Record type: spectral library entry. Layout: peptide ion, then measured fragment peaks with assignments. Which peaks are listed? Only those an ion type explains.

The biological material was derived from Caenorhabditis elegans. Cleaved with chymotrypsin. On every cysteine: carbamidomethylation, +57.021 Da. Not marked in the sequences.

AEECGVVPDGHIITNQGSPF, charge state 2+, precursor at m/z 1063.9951
pk 173.0922 6.98 (a2)
pk 201.0872 15.17 (b2)
pk 263.1395 100.00 (y2)
pk 308.1722 4.98 (internal-GHI)
pk 317.1284 22.63 (internal-CGV)
pk 329.0924 9.04 (internal-ECG-H2O)
pk 330.1302 11.05 (b3)
pk 347.1028 4.50 (internal-ECG)
pk 350.1718 4.61 (y3)
pk 407.1684 26.64 (internal-PDGH)
pk 416.1968 3.98 (internal-CGVV)
pk 520.2528 39.55 (internal-PDGHI)
pk 547.1828 7.60 (b5)
pk 618.2564 13.57 (a6)
pk 633.3372 30.96 (internal-PDGHII)
pk 646.2524 15.65 (b6)
pk 745.3210 6.06 (b7)
pk 1123.4926 4.08 (a11)
pk 1151.4816 17.88 (b11)
pk 1236.5786 4.17 (a12)
pk 1264.5684 9.83 (b12)
pk 1364.6654 4.97 (y13-H2O)
pk 1377.6556 7.59 (b13)
pk 1382.6711 17.46 (y13)
pk 1481.7391 4.72 (y14)
pk 1846.8545 3.60 (b18-H2O)
pk 1864.8619 4.17 (b18)
Certainty: very high